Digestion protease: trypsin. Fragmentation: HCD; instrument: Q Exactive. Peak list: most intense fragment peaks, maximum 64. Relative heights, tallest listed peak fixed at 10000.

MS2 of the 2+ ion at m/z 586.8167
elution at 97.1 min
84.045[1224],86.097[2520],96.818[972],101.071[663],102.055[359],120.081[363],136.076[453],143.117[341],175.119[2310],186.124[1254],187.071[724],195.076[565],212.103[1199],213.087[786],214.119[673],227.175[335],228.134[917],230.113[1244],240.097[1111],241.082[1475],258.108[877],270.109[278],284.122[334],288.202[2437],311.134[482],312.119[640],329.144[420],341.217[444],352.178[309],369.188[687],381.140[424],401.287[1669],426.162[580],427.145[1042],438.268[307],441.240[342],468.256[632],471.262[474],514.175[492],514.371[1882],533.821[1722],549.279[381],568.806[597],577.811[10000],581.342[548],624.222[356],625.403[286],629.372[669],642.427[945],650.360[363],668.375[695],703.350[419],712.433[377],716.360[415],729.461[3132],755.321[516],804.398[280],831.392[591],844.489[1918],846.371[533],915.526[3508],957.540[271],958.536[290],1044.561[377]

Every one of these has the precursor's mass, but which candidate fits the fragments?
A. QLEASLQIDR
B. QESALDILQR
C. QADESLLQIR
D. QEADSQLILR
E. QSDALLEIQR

D
b and y ions matched to peaks: 2 for A, 4 for B, 5 for C, 11 for D and 3 for E.

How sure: secure
Peaks accounted for:
* 84.045 = E-H2O immonium
* 86.097 = L/I immonium
* 101.071 = a1
* 102.055 = E immonium
* 175.119 = y1
* 187.071 = int(AD)
* 227.175 = int(LI)
* 230.113 = a2
* 240.097 = b2-H2O
* 241.082 = b2-NH3
* 258.108 = b2
* 288.202 = y2
* 311.134 = b3-H2O
* 312.119 = b3-NH3
* 329.144 = b3
* 401.287 = y3
* 426.162 = b4-H2O
* 427.145 = b4-NH3
* 514.175 = b5-NH3
* 514.371 = y4
* 577.811 = p-H2O++
* 625.403 = y5-NH3
* 642.427 = y5
* 712.433 = y6-NH3
* 729.461 = y6
* 755.321 = b7-NH3
* 844.489 = y7
* 915.526 = y8
* 1044.561 = y9